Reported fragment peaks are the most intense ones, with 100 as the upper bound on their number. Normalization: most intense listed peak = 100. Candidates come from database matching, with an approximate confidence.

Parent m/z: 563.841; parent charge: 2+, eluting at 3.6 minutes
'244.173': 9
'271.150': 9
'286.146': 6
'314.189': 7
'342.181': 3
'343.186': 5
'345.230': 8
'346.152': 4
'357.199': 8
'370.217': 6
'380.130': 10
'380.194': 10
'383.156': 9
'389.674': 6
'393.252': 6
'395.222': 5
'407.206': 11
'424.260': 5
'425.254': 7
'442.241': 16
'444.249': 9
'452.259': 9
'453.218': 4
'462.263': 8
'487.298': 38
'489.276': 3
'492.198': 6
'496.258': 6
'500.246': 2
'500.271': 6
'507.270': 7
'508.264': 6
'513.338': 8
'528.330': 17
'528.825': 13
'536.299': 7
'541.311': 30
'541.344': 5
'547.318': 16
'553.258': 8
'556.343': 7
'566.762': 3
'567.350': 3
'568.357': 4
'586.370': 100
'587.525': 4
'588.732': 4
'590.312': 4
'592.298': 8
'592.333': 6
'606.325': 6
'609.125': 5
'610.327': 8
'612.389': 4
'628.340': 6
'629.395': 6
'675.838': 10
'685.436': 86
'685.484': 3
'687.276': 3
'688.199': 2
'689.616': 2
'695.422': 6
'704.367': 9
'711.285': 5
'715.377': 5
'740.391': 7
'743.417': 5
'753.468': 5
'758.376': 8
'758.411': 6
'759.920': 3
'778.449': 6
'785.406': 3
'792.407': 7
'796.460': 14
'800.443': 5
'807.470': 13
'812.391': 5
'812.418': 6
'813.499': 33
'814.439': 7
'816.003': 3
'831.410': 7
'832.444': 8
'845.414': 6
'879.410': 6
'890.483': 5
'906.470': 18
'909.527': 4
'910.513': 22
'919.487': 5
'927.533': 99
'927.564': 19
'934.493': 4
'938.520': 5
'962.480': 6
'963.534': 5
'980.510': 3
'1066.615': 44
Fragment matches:
  487.298 y_5
  586.370 y_6 +V
  685.436 y_7 +V
  813.499 y_8 +Q
  927.533 y_9 +N
  442.241 b_4
  541.311 b_5 +V
  753.468 b_7 +VI
  286.146 y_3-NH3
  796.460 y_8-NH3
  910.513 y_9-NH3
  807.470 b_8-NH3
Ranking:
#1 AKNQVVIAAGR: high
Calculated mass: 1125.6618 Da | Explained intensity: 43% | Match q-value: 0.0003 | Measured neutral mass: 1125.667 Da | Residues whose order the peaks leave open: A1-K2, A8-R11

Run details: Peptides were generated by digestion with trypsin.